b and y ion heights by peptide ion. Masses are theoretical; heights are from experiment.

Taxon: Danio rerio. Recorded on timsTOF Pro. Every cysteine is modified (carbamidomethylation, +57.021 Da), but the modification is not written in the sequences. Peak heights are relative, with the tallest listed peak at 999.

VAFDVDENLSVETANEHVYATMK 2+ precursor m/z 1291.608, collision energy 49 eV
[
1393.642 [524] (y12)
1264.599 [147] (y11)
1092.514 [622] (y9)
1090.505 [475] (b10)
1003.473 [344] (b9)
978.471 [295] (y8)
890.389 [360] (b8)
849.429 [377] (y7)
776.346 [884] (b7)
712.370 [590] (y6)
647.304 [328] (b6)
613.301 [704] (y5)
532.277 [393] (b5)
450.238 [999] (y4)
433.208 [688] (b4)
379.201 [590] (y3)
318.181 [213] (b3)
278.153 [557] (y2)
]

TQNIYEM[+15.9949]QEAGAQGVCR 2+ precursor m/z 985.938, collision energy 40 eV
[
1514.636 [84] (y13)
1480.637 [19] (b13)
1352.579 [124] (b12)
1351.573 [96] (y12)
1281.542 [41] (b11)
1224.520 [48] (b10)
1222.530 [76] (y11)
1153.483 [112] (b9)
1075.495 [101] (y10)
1024.440 [146] (b8)
947.436 [300] (y9)
896.382 [149] (b7)
818.394 [415] (y8)
749.346 [221] (b6)
747.357 [534] (y7)
690.335 [177] (y6)
620.304 [379] (b5)
619.298 [467] (y5)
491.239 [587] (y4)
457.241 [658] (b4)
434.218 [86] (y3)
344.156 [999] (b3)
335.150 [887] (y2)
230.114 [240] (b2)
]

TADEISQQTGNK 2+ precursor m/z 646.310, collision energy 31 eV
[
1190.565 [294] (y11)
1145.507 [462] (b11)
1119.528 [201] (y10)
1004.501 [462] (y9)
974.443 [92] (b9)
875.458 [151] (y8)
873.395 [210] (b8)
762.374 [999] (y7)
745.336 [92] (b7)
675.342 [361] (y6)
617.278 [193] (b6)
547.283 [269] (y5)
530.246 [403] (b5)
419.225 [898] (y4)
417.162 [907] (b4)
318.177 [630] (y3)
288.119 [806] (b3)
261.156 [227] (y2)
]

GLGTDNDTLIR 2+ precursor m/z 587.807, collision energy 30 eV
[
1004.501 [788] (y9)
947.479 [999] (y8)
846.432 [816] (y7)
731.405 [253] (y6)
617.362 [380] (y5)
502.335 [246] (y4)
329.182 [345] (b4)
288.203 [77] (y2)
]

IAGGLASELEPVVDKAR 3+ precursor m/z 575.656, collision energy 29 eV
[
1242.669 [128] (y11)
1155.637 [82] (y10)
1026.594 [220] (y9)
941.494 [394] (b10)
913.510 [348] (y8)
806.439 [467] (y16^2)
784.468 [651] (y7)
770.920 [321] (y15^2)
742.409 [275] (y14^2)
713.899 [385] (y13^2)
699.367 [458] (b8)
687.415 [192] (y6)
657.357 [110] (y12^2)
621.838 [532] (y11^2)
588.346 [605] (y5)
570.325 [394] (b7)
489.278 [330] (y4)
483.293 [586] (b6)
457.259 [825] (y8^2)
412.255 [330] (b5)
392.737 [999] (y7^2)
374.251 [477] (y3)
299.171 [394] (b4)
]

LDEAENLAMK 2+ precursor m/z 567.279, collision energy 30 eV
[
1020.467 [999] (y9)
905.440 [392] (y8)
776.397 [535] (y7)
705.360 [410] (y6)
672.284 [999] (b6)
576.317 [856] (y5)
462.274 [696] (y4)
358.161 [500] (b3)
229.118 [928] (b2)
]

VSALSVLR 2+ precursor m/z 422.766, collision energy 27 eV
[
745.457 [797] (y7)
658.425 [999] (y6)
587.388 [525] (y5)
557.329 [133] (b6)
474.303 [987] (y4)
458.261 [115] (b5)
387.271 [323] (y3)
371.229 [329] (b4)
288.203 [191] (y2)
]

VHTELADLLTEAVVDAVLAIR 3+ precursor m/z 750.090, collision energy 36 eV
[
1293.668 [67] (b12)
1093.589 [154] (b10)
1026.631 [510] (y10)
992.541 [60] (b9)
955.594 [999] (y9)
888.973 [80] (b17^2)
879.457 [463] (b8)
856.525 [168] (y8)
839.438 [309] (b16^2)
803.920 [375] (b15^2)
766.373 [657] (b7)
757.457 [309] (y7)
696.872 [288] (b13^2)
651.346 [523] (b6)
647.338 [309] (b12^2)
642.430 [798] (y6)
611.819 [510] (b11^2)
580.309 [302] (b5)
571.393 [194] (y5)
547.298 [295] (b10^2)
513.819 [201] (y10^2)
496.774 [369] (b9^2)
472.324 [416] (y4)
467.225 [349] (b4)
440.232 [335] (b8^2)
383.690 [349] (b7^2)
359.240 [583] (y3)
338.182 [342] (b3)
288.203 [282] (y2)
237.135 [235] (b2)
]

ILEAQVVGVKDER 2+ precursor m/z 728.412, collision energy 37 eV
[
1229.648 [162] (y11)
1100.606 [88] (y10)
1029.569 [257] (y9)
909.540 [135] (b9)
901.510 [61] (y8)
810.472 [243] (b8)
802.442 [135] (y7)
753.451 [149] (b7)
703.373 [412] (y6)
654.382 [142] (b6)
646.352 [277] (y5)
555.314 [304] (b5)
547.283 [405] (y4)
427.255 [128] (b4)
419.188 [61] (y3)
356.218 [439] (b3)
304.162 [999] (y2)
227.175 [67] (b2)
]

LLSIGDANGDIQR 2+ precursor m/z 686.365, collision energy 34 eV
[
1145.555 [999] (y11)
1069.552 [86] (b11)
1058.522 [211] (y10)
945.438 [780] (y9)
888.417 [453] (y8)
784.420 [101] (b8)
773.390 [320] (y7)
702.353 [593] (y6)
670.377 [156] (b7)
599.340 [304] (b6)
588.310 [289] (y5)
531.289 [211] (y4)
484.313 [492] (b5)
416.262 [453] (y3)
314.207 [539] (b3)
303.178 [281] (y2)
227.175 [265] (b2)
]